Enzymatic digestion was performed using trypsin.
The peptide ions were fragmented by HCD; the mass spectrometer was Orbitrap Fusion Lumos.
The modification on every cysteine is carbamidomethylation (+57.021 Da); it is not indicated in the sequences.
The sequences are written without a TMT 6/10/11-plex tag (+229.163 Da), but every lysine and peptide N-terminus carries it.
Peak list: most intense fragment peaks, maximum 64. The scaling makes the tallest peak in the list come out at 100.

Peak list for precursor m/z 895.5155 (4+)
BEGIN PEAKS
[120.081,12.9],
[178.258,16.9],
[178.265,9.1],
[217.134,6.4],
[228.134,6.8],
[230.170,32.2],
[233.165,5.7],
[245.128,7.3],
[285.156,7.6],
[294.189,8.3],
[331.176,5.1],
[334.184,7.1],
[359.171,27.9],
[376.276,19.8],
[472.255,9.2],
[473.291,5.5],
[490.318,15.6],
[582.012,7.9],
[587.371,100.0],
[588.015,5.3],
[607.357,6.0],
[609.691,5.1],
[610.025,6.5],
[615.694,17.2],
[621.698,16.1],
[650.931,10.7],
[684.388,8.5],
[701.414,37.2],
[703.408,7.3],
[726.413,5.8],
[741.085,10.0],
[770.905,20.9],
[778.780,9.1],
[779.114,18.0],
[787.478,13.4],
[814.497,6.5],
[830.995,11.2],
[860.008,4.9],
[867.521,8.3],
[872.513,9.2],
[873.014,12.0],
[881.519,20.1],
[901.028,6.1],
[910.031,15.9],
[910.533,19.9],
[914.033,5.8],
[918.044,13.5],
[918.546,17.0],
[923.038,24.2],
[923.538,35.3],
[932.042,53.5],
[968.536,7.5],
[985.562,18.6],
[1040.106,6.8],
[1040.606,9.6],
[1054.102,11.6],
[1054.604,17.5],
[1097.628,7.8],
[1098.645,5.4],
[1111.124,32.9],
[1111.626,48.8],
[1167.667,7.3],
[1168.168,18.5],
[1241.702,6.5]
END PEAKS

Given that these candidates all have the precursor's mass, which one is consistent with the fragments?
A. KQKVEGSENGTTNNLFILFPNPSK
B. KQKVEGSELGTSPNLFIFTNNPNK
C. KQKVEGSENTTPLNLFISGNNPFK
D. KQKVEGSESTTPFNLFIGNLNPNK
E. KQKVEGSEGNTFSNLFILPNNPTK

Candidate D. Tally of matched b and y ions: 5 for A, 7 for B, 3 for C, 20 for D and 7 for E.

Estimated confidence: 99%
Assignments: y3 (587.371); b11^2 (932.042); b14^2 iso1 (1111.626); y4 (701.414); b11-H2O^2 iso1 (923.538); b14^2 (1111.124); whole tag (230.170); int PFN (359.171); b11-H2O^2 (923.038); b10^2 (881.519); y1 (376.276); y7 (985.562); b15^2 iso1 (1168.168); b15^3 iso1 (779.114); b13^2 iso1 (1054.604); b11^3 (621.698); y2 (490.318); b8^2 (787.478); F immonium (120.081); b10-H2O^2 iso1 (873.014); b13^2 (1054.102); b9^2 (830.995); b5^2 (650.931); b14^3 (741.085); int PFNL (472.255); b10-H2O^2 (872.513); b15^3 (778.780); y4-NH3 (684.388); y3^2 (294.189); int IGN (285.156); y7-NH3 (968.536); int PF (245.128); b15^2 (1167.667); int NL (228.134); y5 (814.497); int PF-CO (217.134); y2-NH3 (473.291); y8 (1098.645); b10^3 (588.015)